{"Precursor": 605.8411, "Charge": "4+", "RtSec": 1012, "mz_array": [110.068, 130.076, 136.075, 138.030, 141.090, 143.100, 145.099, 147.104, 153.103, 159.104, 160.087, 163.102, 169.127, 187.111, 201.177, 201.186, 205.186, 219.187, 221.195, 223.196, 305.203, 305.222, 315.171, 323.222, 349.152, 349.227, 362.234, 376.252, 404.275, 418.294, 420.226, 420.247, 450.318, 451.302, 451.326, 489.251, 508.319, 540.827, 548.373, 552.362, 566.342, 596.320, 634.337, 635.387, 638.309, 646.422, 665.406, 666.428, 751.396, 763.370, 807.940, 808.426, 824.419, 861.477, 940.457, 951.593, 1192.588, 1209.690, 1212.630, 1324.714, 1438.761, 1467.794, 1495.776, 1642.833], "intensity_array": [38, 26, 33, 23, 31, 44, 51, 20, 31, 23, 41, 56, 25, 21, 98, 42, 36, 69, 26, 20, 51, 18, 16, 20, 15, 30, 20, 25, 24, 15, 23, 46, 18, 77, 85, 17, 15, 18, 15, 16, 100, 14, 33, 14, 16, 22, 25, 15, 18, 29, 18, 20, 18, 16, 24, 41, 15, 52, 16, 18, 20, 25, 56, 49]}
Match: (itraq8)-VK(itraq8)DEEGGDGFLVDK(itraq8), secure, 99%
Error: -0.4 ppm
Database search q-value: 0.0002
Neutral mass: 2419.335 Da
Residues whose order the peaks leave open: K2-D3, G6-D8
Fragment annotation: 566.342 y2 | 451.326 y1 | 1495.776 b9 | 1209.690 b5 | 1642.833 b10 | 951.593 b3 | 665.406 y3 | 404.275 b1 | 1438.761 b8 | 540.827 b4++

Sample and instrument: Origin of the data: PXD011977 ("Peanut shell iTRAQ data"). organism=Arachis hypogaea. The sample: run type: fraction series; material: shell; extract: high-pH reversed-phase peptide fraction; itraq channels: mixed treatment conditions. Proteins were proteolysed with trypsin. Instrument = TripleTOF 5600.